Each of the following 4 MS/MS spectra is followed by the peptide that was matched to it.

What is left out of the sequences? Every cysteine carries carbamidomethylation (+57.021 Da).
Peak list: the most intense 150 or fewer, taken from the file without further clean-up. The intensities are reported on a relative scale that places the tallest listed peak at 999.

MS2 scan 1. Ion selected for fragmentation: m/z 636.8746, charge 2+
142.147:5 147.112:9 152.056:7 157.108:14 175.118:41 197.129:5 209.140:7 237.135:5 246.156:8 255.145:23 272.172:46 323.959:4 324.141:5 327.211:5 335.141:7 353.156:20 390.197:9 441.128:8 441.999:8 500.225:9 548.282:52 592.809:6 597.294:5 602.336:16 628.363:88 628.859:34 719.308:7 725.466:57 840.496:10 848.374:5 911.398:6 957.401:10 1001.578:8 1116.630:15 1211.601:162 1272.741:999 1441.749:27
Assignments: {"175.118": "y1", "272.172": "y2", "725.466": "y6", "840.496": "y7", "1116.630": "y9", "548.282": "b4", "1001.578": "b8", "157.108": "y1-H2O", "255.145": "y2-NH3", "628.363": "prec-NH3++", "1272.741": "prec"}
Best match: RYLDLILNPR
ID confidence: 0.90

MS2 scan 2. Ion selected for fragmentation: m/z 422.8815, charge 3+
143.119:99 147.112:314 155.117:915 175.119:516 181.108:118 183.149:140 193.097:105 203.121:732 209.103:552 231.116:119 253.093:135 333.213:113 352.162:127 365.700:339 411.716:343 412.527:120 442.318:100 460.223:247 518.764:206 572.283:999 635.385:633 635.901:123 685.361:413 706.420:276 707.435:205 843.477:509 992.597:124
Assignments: {"175.119": "y1", "572.283": "y4", "685.361": "y5", "411.716": "y6++", "518.764": "y8++", "231.116": "b2", "460.223": "y7-H2O++", "203.121": "a2", "253.093": "int. DH", "352.162": "int. VDH"}
Best match: VMVDHLYSFR
ID confidence: 0.99

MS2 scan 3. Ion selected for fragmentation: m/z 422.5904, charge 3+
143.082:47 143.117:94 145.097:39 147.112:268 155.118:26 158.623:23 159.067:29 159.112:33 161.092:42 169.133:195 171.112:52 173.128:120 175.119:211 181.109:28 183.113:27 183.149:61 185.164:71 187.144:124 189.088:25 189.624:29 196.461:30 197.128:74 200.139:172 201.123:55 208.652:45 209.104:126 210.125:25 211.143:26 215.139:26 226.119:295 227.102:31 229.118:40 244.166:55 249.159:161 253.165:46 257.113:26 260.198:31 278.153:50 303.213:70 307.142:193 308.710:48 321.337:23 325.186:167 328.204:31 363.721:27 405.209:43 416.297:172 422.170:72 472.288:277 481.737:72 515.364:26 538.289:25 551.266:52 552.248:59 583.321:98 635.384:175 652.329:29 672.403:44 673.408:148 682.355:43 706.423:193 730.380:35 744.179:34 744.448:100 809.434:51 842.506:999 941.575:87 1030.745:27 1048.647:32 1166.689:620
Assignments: {"175.119": "y1", "303.213": "y2", "416.297": "y3", "208.652": "y3++", "515.364": "y4", "308.710": "y5++", "842.506": "y7", "941.575": "y8", "1166.689": "y10", "197.128": "b2", "325.186": "b3", "200.139": "y3-NH3++", "169.133": "a2", "173.128": "int. TV-CO", "183.113": "int. TV-H2O", "201.123": "int. TV", "226.119": "int. PQ", "227.102": "int. PE", "652.329": "int. PQVPET"}
Best match: VPQVPETVLKR
ID confidence: 0.99

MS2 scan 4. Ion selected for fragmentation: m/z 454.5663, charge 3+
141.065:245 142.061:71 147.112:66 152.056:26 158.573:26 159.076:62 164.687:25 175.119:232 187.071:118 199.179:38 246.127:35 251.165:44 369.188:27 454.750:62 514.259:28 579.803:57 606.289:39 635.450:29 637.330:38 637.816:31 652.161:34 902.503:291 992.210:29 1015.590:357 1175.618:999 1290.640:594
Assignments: {"175.119": "y1", "902.503": "y7", "1015.590": "y8", "1175.618": "y9", "1290.640": "y10", "187.071": "b2", "579.803": "y9-NH3++", "159.076": "a2", "514.259": "int. RDEL"}
Best match: ADCLTRDELLR
ID confidence: 0.99

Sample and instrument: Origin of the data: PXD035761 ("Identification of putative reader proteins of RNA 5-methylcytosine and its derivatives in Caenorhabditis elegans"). The sample was obtained from Caenorhabditis elegans. The protein sample was treated with trypsin for digestion. The spectra were recorded on Q Exactive. Charge deconvolution was applied to those fragments whose charge was readable.